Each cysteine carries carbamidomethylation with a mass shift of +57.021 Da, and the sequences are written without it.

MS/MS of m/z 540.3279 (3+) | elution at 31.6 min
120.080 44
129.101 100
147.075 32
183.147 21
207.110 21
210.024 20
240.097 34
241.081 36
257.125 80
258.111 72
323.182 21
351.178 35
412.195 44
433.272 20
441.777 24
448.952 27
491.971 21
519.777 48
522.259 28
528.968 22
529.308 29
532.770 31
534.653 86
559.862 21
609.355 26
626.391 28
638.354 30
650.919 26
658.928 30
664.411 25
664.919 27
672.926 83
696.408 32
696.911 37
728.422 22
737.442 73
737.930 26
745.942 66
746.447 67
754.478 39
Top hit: KVERLKQVLLHQQ, near certain
Calculated mass: 1617.9679 Da
Mass error: -3.7 ppm
Intensity explained: 56%
Bonds covered: 9 of 12
Residues whose order the peaks leave open: E3-L5
Fragment annotation:
147.075	y1
257.125	y2-H2O
258.111	y2-NH3
412.195	y3
433.272	b7-NH3(2+)
441.777	b7(2+)
534.653	prec-NH3(3+)
626.391	b5
638.354	y5
664.411	b11-NH3(2+)
664.919	b11-NH3(2+)+i
672.926	b11(2+)
696.408	y11(2+)
696.911	y11(2+)+i
737.442	y6
745.942	y12(2+)
746.447	y12(2+)+i
754.478	b6

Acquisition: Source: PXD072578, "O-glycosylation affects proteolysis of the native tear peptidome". organism=Homo sapiens. The sample: material: tear fluid; extract: endogenous peptides (10 kDa filtrate). No protease step here; the peptides were measured undigested. Instrument: Orbitrap Eclipse, HCD.